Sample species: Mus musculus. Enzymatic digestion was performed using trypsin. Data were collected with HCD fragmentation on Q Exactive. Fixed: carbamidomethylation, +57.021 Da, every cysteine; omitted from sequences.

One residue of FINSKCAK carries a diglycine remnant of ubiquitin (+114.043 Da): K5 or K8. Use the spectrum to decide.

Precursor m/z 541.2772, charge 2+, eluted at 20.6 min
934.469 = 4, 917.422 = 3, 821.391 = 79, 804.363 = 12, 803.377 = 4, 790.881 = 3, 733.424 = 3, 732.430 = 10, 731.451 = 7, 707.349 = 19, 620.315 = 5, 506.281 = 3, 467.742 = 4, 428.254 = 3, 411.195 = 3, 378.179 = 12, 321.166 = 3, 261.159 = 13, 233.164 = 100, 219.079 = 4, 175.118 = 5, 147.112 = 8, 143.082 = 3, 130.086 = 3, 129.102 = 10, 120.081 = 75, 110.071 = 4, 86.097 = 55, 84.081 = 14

The site is K5, and the peptide is written FINSK[+114.0429]CAK. Checked against y1 at 147.112 and y3 at 378.179: K5 fits, no fit for K8.

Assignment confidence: firm
Fragment ions:
233.164,a2
821.391,y6
120.081,immonium F
86.097,immonium L/I
707.349,y5
84.081,immonium K-NH3
261.159,b2
804.363,y6-NH3
378.179,y3
129.102,y1-H2O
147.112,y1
620.315,y4
803.377,y6-H2O
467.742,y7++
934.469,y7
411.195,y6++
917.422,b7-H2O
130.086,y1-NH3